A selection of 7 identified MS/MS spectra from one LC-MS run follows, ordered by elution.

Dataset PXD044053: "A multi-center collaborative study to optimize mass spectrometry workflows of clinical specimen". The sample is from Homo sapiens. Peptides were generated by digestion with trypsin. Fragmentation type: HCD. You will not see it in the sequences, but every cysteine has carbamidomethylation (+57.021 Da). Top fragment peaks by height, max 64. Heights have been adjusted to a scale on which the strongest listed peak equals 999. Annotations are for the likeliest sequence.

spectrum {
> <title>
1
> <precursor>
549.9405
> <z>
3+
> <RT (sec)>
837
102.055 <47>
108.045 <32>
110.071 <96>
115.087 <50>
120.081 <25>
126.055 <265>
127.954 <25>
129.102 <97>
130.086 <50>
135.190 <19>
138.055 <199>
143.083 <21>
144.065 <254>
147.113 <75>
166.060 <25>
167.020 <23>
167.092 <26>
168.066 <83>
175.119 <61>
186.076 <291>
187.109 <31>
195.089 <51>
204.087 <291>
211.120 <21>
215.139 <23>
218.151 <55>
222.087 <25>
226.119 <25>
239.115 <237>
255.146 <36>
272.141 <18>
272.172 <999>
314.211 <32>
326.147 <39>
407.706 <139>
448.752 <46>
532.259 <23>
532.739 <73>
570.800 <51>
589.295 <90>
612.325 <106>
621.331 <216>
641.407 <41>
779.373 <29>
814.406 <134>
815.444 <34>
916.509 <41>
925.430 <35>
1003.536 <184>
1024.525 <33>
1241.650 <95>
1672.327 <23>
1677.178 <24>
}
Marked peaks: 110.071 = immonium H | 129.102 = y1-H2O | 130.086 = y1-NH3 | 138.055 = HexNAc fragment | 144.065 = HexNAc fragment | 147.113 = y1 | 168.066 = HexNAc-2H2O | 186.076 = HexNAc-H2O | 204.087 = HexNAc | 211.120 = a2 | 218.151 = y2 | 226.119 = internal PQ | 239.115 = b2 | 326.147 = b3 | 570.800 = y11++ | 621.331 = Y0++ | 641.407 = y6 | 916.509 = y9 | 925.430 = b9 | 1003.536 = y10 | 1024.525 = b10 | 1241.650 = Y0
Peptide call: THSTSSPQVVAK + O-linked sugar of composition HexNAc2 (+406.159 Da) (site open)
ID confidence: 90%
Alternatives: none close

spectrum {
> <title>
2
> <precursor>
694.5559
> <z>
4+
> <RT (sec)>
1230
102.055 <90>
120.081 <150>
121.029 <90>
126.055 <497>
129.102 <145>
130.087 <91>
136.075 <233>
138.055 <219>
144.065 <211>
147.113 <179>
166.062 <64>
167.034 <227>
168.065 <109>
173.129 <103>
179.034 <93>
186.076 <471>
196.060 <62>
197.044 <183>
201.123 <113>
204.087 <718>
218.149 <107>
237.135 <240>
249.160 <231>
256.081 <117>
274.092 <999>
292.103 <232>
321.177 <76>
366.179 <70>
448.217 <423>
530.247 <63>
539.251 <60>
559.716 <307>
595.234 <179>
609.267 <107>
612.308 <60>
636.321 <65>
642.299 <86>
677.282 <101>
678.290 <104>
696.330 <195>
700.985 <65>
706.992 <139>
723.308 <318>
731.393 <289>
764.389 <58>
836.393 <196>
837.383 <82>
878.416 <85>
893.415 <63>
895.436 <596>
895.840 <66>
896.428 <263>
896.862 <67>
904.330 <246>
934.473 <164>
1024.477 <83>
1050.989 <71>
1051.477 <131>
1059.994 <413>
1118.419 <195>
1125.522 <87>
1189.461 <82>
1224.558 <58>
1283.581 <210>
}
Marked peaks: 102.055 = immonium E | 129.102 = y1-H2O | 130.087 = y1-NH3 | 138.055 = HexNAc fragment | 144.065 = HexNAc fragment | 147.113 = y1 | 168.065 = HexNAc-2H2O | 186.076 = HexNAc-H2O | 201.123 = y2-NH3 | 204.087 = HexNAc | 218.149 = y2 | 237.135 = b2 | 274.092 = NeuAc-H2O | 292.103 = NeuAc | 366.179 = b3 | 448.217 = y8++ | 539.251 = b10-H2O++ | 609.267 = b5 | 612.308 = y5 | 642.299 = y12++ | 678.290 = internal PGEHQE | 706.992 = Y0+++ | 723.308 = b6 | 836.393 = b7 | 878.416 = y8-NH3 | 893.415 = b8 | 895.436 = y8 | 1024.477 = y9 | 1059.994 = Y0++ | 1125.522 = y10 | 1224.558 = b11 | 1283.581 = y12
Peptide call: VHENENIGTTEPGEHQEAK and O-linked sugar of composition HexNAc1Hex1NeuAc1 (+656.228 Da), position not fixed by the fragments
ID confidence: 90%
Alternatives: none close

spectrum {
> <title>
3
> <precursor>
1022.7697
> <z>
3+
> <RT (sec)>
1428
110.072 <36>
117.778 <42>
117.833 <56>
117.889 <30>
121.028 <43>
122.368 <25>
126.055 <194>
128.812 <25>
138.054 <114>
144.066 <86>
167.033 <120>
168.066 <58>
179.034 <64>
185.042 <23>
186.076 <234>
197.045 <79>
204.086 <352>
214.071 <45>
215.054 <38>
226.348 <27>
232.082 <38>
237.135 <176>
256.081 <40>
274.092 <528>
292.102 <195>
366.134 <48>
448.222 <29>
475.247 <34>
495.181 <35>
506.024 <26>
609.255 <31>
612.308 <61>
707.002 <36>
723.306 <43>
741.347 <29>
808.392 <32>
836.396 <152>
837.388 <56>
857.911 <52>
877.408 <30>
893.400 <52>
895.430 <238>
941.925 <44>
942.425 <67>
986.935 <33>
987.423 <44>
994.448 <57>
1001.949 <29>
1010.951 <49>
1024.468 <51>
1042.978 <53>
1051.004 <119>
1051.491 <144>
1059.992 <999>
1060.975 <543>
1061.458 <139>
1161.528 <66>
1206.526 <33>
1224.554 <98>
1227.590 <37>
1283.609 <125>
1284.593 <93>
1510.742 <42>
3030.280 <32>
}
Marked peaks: 110.072 = immonium H | 138.054 = HexNAc fragment | 144.066 = HexNAc fragment | 168.066 = HexNAc-2H2O | 186.076 = HexNAc-H2O | 204.086 = HexNAc | 237.135 = b2 | 274.092 = NeuAc-H2O | 292.102 = NeuAc | 366.134 = HexHexNAc | 448.222 = y8++ | 475.247 = y4 | 609.255 = b5 | 612.308 = y5 | 707.002 = Y0+++ | 723.306 = b6 | 741.347 = y6 | 808.392 = a7 | 836.396 = b7 | 877.408 = y16++ | 893.400 = b8 | 895.430 = y8 | 941.925 = y17++ | 942.425 = b17-H2O++ | 986.935 = b18++ | 994.448 = b9 | 1001.949 = y18-NH3++ | 1024.468 = y9 | 1059.992 = Y0++ | 1161.528 = Y1++ | 1206.526 = b11-H2O | 1224.554 = b11 | 1283.609 = y12 | 1510.742 = y14
Peptide call: VHENENIGTTEPGEHQEAK and O-linked sugar of composition HexNAc1Hex1NeuAc2 (+947.323 Da), position not fixed by the fragments
ID confidence: 90%
Alternatives: none close

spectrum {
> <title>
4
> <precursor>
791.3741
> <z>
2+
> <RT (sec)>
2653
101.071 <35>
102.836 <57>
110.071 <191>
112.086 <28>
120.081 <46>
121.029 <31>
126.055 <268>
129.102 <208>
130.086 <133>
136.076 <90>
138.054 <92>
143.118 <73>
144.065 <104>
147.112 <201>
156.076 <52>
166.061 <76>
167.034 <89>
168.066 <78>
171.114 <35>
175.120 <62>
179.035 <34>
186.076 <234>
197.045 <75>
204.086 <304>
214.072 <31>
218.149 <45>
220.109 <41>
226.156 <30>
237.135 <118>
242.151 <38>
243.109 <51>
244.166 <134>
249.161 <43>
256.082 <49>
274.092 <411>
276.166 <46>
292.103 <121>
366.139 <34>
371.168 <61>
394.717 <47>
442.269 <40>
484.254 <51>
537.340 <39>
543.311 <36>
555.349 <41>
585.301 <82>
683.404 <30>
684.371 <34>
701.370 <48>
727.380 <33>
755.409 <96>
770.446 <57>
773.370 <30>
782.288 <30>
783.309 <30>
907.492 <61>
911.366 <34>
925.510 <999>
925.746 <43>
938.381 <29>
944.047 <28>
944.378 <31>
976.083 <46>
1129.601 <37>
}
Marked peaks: 101.071 = immonium Q | 110.071 = immonium H | 138.054 = HexNAc fragment | 143.118 = a2 | 144.065 = HexNAc fragment | 156.076 = y1 | 168.066 = HexNAc-2H2O | 171.114 = b2 | 186.076 = HexNAc-H2O | 204.086 = HexNAc | 242.151 = b3 | 243.109 = y2 | 274.092 = NeuAc-H2O | 292.103 = NeuAc | 366.139 = HexHexNAc | 371.168 = y3 | 442.269 = b5 | 484.254 = y4 | 537.340 = b6-H2O | 555.349 = b6 | 585.301 = y5 | 683.404 = b7 | 684.371 = y6 | 755.409 = y7 | 770.446 = b8 | 925.510 = Y0
Peptide call: AVAVTLQSH + O-linked sugar of composition HexNAc1Hex1NeuAc1 (+656.228 Da) (site open)
ID confidence: 90%
Alternatives: none close

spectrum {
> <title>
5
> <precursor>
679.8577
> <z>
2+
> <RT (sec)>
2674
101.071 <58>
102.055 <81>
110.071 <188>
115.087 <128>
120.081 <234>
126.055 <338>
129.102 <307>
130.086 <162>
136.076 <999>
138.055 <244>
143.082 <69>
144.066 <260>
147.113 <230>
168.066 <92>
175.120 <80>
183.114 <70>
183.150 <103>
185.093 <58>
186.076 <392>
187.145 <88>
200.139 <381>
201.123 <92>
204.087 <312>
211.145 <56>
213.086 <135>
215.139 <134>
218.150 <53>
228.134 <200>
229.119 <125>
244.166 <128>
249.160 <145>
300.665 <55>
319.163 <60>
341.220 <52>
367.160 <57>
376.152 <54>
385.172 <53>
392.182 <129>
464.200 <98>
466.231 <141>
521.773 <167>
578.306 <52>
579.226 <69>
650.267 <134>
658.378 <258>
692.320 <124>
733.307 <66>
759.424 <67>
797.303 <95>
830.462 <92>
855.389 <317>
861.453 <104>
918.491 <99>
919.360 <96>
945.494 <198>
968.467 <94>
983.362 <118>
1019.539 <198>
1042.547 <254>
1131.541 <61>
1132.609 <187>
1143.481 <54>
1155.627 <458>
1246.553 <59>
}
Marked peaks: 102.055 = immonium E | 129.102 = y1-H2O | 130.086 = y1-NH3 | 138.055 = HexNAc fragment | 144.066 = HexNAc fragment | 147.113 = y1 | 168.066 = HexNAc-2H2O | 183.150 = a2 | 186.076 = HexNAc-H2O | 200.139 = y2-H2O | 201.123 = y2-NH3 | 204.087 = HexNAc | 211.145 = b2 | 218.150 = y2 | 385.172 = internal PDAT | 521.773 = y10++ | 658.378 = y6 | 759.424 = y7 | 830.462 = y8 | 945.494 = y9 | 1042.547 = y10 | 1155.627 = Y0
Peptide call: LPDATPTELAK and O-linked sugar of composition HexNAc1 (+203.079 Da), position not fixed by the fragments
ID confidence: 90%
Alternatives: none close

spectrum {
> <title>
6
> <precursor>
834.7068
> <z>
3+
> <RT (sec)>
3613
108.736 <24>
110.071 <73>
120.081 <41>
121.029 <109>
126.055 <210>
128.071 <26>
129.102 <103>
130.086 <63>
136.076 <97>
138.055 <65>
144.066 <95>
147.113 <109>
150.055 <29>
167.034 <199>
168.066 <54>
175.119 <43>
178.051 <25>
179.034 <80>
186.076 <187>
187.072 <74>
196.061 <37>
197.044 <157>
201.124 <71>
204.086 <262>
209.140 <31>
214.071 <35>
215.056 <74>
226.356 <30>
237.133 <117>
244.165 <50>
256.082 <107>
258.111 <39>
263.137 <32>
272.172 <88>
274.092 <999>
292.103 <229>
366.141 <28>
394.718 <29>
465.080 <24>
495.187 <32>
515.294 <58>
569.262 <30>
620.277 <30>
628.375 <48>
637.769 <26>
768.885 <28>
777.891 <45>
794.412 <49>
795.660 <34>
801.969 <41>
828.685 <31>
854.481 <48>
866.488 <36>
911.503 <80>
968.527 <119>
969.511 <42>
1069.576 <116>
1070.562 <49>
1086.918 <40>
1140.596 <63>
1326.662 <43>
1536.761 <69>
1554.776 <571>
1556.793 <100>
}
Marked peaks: 138.055 = HexNAc fragment | 144.066 = HexNAc fragment | 168.066 = HexNAc-2H2O | 175.119 = y1 | 186.076 = HexNAc-H2O | 187.072 = internal GE | 201.124 = a2 | 204.086 = HexNAc | 258.111 = internal GEA | 272.172 = y2 | 274.092 = NeuAc-H2O | 292.103 = NeuAc | 366.141 = HexHexNAc | 515.294 = y5 | 569.262 = b6-H2O | 628.375 = y6 | 777.891 = Y0++ | 854.481 = y8 | 911.503 = y9 | 968.527 = y10 | 1069.576 = y11 | 1140.596 = y12 | 1326.662 = y14 | 1554.776 = Y0
Peptide call: EVGEATGGPELSGVPR with O-linked sugar of composition HexNAc1Hex1NeuAc2 (+947.323 Da) (unlocalised)
ID confidence: 90%
Alternatives: none close

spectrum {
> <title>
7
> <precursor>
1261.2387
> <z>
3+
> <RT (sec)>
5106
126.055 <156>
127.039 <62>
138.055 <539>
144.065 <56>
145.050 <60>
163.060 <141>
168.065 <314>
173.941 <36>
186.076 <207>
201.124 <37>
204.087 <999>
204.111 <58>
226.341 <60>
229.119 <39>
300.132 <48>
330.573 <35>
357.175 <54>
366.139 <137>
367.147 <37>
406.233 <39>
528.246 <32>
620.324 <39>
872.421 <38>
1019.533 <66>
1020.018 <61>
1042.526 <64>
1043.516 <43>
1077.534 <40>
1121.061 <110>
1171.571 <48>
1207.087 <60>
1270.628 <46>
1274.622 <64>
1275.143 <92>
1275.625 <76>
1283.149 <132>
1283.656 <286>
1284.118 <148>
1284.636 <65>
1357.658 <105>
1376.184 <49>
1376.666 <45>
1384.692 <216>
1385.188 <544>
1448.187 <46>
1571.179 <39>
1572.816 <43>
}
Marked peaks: 138.055 = HexNAc fragment | 144.065 = HexNAc fragment | 168.065 = HexNAc-2H2O | 186.076 = HexNAc-H2O | 201.124 = a2 | 204.087 = HexNAc | 229.119 = b2 | 300.132 = internal QGN | 357.175 = b3 | 366.139 = HexHexNAc | 406.233 = y4 | 528.246 = b5 | 620.324 = y6 | 872.421 = y8 | 1019.533 = y20++ | 1042.526 = y10 | 1077.534 = b11-H2O | 1171.571 = y11 | 1270.628 = y12 | 1283.149 = Y0++ | 1283.656 = Y0++ iso1 | 1357.658 = y13 | 1384.692 = Y1++ | 1385.188 = Y1++ iso1
Peptide call: DLQGNPIAN(HexNAc2Hex5)ATISVEGIDHDVTSAK
ID confidence: 90%
Alternatives: none close
Share of listed intensity explained: 72% | Cleavages seen: 10 of 24 | Residues the ladder does not order: D1-L2, G4-N5, P6-I12, G16-I17, D18-H19, D20-V21, T22-K25